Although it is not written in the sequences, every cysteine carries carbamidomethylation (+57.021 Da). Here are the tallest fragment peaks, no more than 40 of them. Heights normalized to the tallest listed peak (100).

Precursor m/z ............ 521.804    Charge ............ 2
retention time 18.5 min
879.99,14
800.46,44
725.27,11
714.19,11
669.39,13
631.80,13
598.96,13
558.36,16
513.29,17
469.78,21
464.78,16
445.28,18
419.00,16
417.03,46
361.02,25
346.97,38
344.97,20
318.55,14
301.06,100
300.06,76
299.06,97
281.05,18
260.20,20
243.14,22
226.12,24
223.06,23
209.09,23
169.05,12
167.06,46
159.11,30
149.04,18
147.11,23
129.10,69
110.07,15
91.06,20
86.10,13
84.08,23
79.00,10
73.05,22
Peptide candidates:
#1 NKNQIGQLK - 99%
Molecular formula: C44H79N15O14; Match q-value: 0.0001; Order not fixed by the main ion series: N3-Q4, G6-Q7
Peak annotations: 84.08 is immonium K-NH3 | 86.10 is immonium L/I | 129.10 is y1-H2O | 147.11 is y1 | 226.12 is b2-NH3 | 243.14 is b2 | 260.20 is y2 | 445.28 is y4 | 464.78 is y8++ | 513.29 is p-NH3++ | 558.36 is y5 | 669.39 is y6-NH3 | 800.46 is y7

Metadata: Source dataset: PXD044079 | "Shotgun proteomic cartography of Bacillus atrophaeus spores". Source species: Bacillus atrophaeus ATCC 9372. Spore proteins briefly migrated on SDS-PAGE, excised as a single band, trypsin digested, and analysed by LC-MS/MS on a Q Exactive HF. The sample: strain: ATCC 9372; material: spores; extract: SDS-PAGE single band, trypsin digest. The proteins underwent trypsin digestion. Data were collected on Q Exactive HF.